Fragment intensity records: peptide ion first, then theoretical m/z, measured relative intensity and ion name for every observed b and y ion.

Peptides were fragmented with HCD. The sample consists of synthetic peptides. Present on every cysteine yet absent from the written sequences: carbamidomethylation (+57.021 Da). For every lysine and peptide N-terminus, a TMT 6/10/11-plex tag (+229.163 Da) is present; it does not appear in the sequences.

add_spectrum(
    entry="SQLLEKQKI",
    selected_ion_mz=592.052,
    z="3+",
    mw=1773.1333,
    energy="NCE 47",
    peak_mz=np.array([132.102,317.202,445.261,487.842,489.360,552.363,558.345,579.368,608.905,617.418,665.447,671.429,729.476,800.472,1103.719,1216.803]),
    rel=np.array([2,55,100,9,31,5,66,9,10,25,6,38,9,44,7,4]),
    annotation=["y1","b1","b2","y4 2+","y2","y5 2+","b3","b6 2+","y6 2+","y3","y7 2+","b4","y8 2+","b5","y5","y6"]
)

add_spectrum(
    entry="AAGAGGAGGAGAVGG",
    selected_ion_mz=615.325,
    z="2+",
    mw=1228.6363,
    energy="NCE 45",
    peak_mz=np.array([133.061,232.129,301.207,372.244,429.266,500.303,557.324,614.346,685.383,742.405,799.426,870.463,927.485]),
    rel=np.array([3,4,15,6,12,21,16,100,24,15,42,7,13]),
    annotation=["y2","y3","b1","b2","b3","b4","b5","b6","b7","b8","b9","b10","b11"]
)

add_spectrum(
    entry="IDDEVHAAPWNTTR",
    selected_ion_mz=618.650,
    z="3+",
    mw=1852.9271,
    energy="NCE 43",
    peak_mz=np.array([175.119,276.167,343.254,377.214,387.698,458.281,469.743,491.257,505.261,527.265,540.780,573.308,677.337,702.351,774.389,801.419,845.426,916.464,938.478,1009.515,1053.522]),
    rel=np.array([21,6,11,5,3,19,20,10,4,1,2,69,9,100,40,61,18,20,2,1,3]),
    annotation=["y1","y2","b1","y3","y6 2+","b2","b6 2+","y4","b7 2+","y9 2+","b8 2+","b3","y5","b4","y6","b5","y7","y8","b6","b7","y9"]
)

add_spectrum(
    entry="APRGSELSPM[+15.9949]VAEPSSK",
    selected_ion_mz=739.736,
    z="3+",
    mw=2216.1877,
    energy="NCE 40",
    peak_mz=np.array([277.684,301.207,324.200,376.276,414.232,463.308,470.774,514.290,550.340,562.817,595.818,636.334,647.393,685.869,721.387,776.435,785.908,827.457,847.472,940.541,946.541,1027.573,1124.626,1190.629,1271.661]),
    rel=np.array([1,8,9,14,14,21,5,15,27,12,1,29,100,6,4,14,1,10,19,5,6,15,1,1,2]),
    annotation=["b3 2+","b1","y4 2+","y1","b6 2+","y2","b7 2+","b8 2+","y3","b9 2+","y9 2+","b10 2+","y4","b11 2+","b12 2+","y5","b13 2+","b6","y6","b7","y7","b8","b9","y9","b10"]
)

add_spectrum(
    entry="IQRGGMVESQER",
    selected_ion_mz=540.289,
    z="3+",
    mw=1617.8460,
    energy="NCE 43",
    peak_mz=np.array([175.119,304.162,314.211,342.721,343.254,371.232,432.220,436.752,471.313,486.287,519.252,550.808,574.777,594.324,638.807,648.295,658.353,722.874,747.363,872.497,878.404,935.425,992.447]),
    rel=np.array([100,9,12,2,28,7,7,15,19,17,56,37,3,18,5,47,8,10,26,3,5,5,16]),
    annotation=["y1","y2","b3 2+","b4 2+","b1","b5 2+","y3","b6 2+","b2","b7 2+","y4","b8 2+","y10 2+","b9 2+","y11 2+","y5","b10 2+","b11 2+","y6","b6","y7","y8","y9"]
)

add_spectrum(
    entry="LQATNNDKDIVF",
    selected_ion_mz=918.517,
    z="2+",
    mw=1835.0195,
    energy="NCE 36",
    peak_mz=np.array([166.086,343.254,471.313,542.350,643.398,672.388,729.901,757.441,786.443,835.978,850.524,871.484,965.551,986.510,1079.593,1193.636,1294.684,1365.721,1493.780]),
    rel=np.array([1,39,34,15,8,6,100,7,26,16,18,4,3,20,2,3,3,3,2]),
    annotation=["y1","b1","b2","b3","b4","b8 2+","b9 2+","b5","b10 2+","b11 2+","y5","b6","y6","b7","y7","y8","y9","y10","y11"]
)

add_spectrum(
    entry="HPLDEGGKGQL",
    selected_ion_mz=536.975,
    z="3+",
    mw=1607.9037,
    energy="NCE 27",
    peak_mz=np.array([132.102,232.645,260.160,289.187,317.182,346.700,366.234,367.229,394.745,411.221,439.732,459.266,464.282,468.243,516.780,577.366,621.848,646.872,674.440,675.383,692.393,731.461,739.412,788.483,821.435,878.457,917.525,1032.552]),
    rel=np.array([7,5,7,30,9,100,12,91,28,93,51,12,5,21,9,23,35,40,9,37,19,19,14,30,16,7,9,14]),
    annotation=["y1","b2 2+","y2","b3 2+","y3","b4 2+","y5 2+","b1","y6 2+","b5 2+","b6 2+","y7 2+","b2","b7 2+","y8 2+","b3","y10 2+","b8 2+","y4","b9 2+","b4","y5","b10 2+","y6","b5","b6","y7","y8"]
)

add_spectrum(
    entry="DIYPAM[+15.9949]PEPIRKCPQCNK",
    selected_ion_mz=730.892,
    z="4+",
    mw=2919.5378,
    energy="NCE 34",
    peak_mz=np.array([345.197,376.276,438.234,458.281,490.319,516.955,587.001,621.345,650.349,662.366,696.878,711.378,718.397,767.407,778.408,789.434,875.461,879.997,936.470,993.045,1035.491,1273.142]),
    rel=np.array([94,25,4,77,11,1,43,100,18,30,6,6,8,5,4,36,17,14,6,18,5,8]),
    annotation=["b1","y1","y5 2+","b2","y2","y8 3+","y10 3+","b3","y3","y12 3+","y7 2+","y13 3+","b4","y15 3+","y4","b5","y5","y10 2+","b6","y12 2+","y6","b17 2+"]
)

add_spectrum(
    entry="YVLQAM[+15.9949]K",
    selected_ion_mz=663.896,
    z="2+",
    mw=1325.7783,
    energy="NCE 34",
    peak_mz=np.array([376.276,393.234,492.302,523.311,594.348,605.386,722.407,733.445,804.482,835.491]),
    rel=np.array([30,100,90,10,20,60,20,40,20,20]),
    annotation=["y1","b1","b2","y2","y3","b3","y4","b4","b5","y5"]
)

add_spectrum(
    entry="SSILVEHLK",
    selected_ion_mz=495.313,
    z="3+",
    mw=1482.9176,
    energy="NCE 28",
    peak_mz=np.array([313.713,376.276,378.234,404.234,427.768,498.290,517.318,540.853,554.832,626.419,630.402,729.471,755.461,858.513]),
    rel=np.array([96,83,29,3,12,100,25,4,24,27,42,23,11,39]),
    annotation=["y3 2+","y1","y4 2+","b2","y5 2+","b7 2+","b3","y7 2+","b8 2+","y3","b4","b5","y4","b6"]
)

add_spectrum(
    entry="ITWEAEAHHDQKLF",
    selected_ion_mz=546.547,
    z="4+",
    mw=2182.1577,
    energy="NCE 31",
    peak_mz=np.array([166.086,279.170,343.254,408.894,444.302,451.909,475.588,508.790,577.319,612.838,630.381,635.672,636.428,673.367,677.359,712.878,759.424,764.487,777.399,830.461,879.514,959.504,1016.573]),
    rel=np.array([7,7,20,3,51,3,8,14,22,30,72,30,4,9,42,100,41,7,28,11,12,4,13]),
    annotation=["y1","y2","b1","y8 3+","b2","y9 3+","y10 3+","y6 2+","y7 2+","y8 2+","b3","b12 3+","y3","b13 3+","y9 2+","y10 2+","b4","y4","y11 2+","b5","y5","b6","y6"]
)

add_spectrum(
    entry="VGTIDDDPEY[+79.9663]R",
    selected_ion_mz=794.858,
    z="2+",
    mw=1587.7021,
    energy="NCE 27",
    peak_mz=np.array([175.119,329.239,386.260,418.149,487.308,600.392,644.244,715.419,759.271,830.446,874.298,945.473,989.325,1102.409,1171.568,1260.478,1414.598]),
    rel=np.array([8,8,2,17,3,3,100,15,19,22,10,75,3,1,8,6,3]),
    annotation=["y1","b1","b2","y2","b3","b4","y4","b5","y5","b6","y6","b7","y7","y8","b9","y10","b10"]
)